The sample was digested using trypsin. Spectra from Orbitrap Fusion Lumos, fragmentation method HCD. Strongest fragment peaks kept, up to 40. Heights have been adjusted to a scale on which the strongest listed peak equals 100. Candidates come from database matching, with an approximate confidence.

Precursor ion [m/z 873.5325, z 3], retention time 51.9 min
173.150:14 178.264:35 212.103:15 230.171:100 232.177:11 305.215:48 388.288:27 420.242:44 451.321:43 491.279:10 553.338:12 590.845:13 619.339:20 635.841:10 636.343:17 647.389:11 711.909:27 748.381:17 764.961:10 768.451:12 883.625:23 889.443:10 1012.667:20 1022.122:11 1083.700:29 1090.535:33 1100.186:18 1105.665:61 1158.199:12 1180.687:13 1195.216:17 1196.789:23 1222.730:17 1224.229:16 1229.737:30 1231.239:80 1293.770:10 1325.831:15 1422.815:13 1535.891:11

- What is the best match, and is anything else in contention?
  1. [+304.2071]-DAQEK[+304.2071]LELAEK[+304.2071]K[+304.2071]: near certain

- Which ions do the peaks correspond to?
  305.215 → whole tag
420.242 → b1
451.321 → y1
1083.700 → y4
711.909 → b7++
1196.789 → y5
883.625 → y2
619.339 → b3
1012.667 → y3
1100.186 → y11++
748.381 → b4
1325.831 → y6
1180.687 → b5
1422.815 → b7
590.845 → b5++
768.451 → b8++
647.389 → b6++
1535.891 → b8
1293.770 → b6
491.279 → b2

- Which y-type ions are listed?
  y1, y2, y3, y4, y5, y6 and y11.

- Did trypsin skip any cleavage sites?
  2 missed: after K5 and K11.

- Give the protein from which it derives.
  Tropomyosin alpha-3 chain (Tpm3, P21107), residues 67 to 78; the same sequence is also encoded elsewhere (other genes: 1).

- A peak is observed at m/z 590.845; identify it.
  The annotation at m/z 590.845 is b5++, which stands for the first 5 residues (DAQEK), charge 2+.